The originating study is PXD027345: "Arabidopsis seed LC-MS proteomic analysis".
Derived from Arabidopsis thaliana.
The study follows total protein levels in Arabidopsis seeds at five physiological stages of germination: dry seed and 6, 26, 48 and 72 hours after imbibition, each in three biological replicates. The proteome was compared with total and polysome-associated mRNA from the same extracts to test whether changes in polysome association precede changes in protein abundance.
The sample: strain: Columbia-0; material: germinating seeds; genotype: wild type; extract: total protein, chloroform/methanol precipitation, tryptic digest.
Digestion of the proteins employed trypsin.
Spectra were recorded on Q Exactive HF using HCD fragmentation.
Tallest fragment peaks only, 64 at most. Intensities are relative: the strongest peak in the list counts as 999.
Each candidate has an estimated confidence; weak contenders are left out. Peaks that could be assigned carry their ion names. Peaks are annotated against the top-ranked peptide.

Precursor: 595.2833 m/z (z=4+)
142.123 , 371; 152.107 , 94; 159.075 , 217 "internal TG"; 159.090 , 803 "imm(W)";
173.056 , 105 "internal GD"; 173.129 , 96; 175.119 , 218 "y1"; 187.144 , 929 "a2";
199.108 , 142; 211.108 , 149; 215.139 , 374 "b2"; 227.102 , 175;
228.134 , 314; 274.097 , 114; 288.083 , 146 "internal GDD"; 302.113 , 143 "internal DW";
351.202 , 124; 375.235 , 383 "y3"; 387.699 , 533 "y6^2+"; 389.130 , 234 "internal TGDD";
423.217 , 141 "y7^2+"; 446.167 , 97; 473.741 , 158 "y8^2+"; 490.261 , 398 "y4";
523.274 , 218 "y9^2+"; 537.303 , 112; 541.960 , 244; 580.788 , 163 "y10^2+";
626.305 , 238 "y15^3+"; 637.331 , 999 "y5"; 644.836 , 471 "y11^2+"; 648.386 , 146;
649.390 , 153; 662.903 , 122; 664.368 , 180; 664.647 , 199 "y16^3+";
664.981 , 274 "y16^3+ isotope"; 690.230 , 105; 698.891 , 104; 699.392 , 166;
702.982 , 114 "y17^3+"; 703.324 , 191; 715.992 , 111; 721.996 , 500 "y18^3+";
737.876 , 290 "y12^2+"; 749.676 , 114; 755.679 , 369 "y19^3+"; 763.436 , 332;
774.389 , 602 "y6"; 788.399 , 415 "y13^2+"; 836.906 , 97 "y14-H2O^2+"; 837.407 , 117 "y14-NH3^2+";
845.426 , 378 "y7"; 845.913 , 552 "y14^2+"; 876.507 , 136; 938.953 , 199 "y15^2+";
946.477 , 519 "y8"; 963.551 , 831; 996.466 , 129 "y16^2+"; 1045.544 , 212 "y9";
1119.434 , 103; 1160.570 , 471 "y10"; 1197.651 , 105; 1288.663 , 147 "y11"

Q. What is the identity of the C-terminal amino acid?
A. Arginine (R)

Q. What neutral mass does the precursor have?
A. From (m/z − 1.00728) × 4 we get 2377.104 Da.

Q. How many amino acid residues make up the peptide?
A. 20 residues long.

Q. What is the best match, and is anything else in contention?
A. ITGDDWDTWKDVTAHFDISR
Match probability: 99%
Another precursor seems to contribute: VQSIVAEIFGK, 2+, precursor 595.84. Ions: b2 = 228.13, y3 = 351.20, y6 = 664.37, y7 = 763.44, y9 = 963.55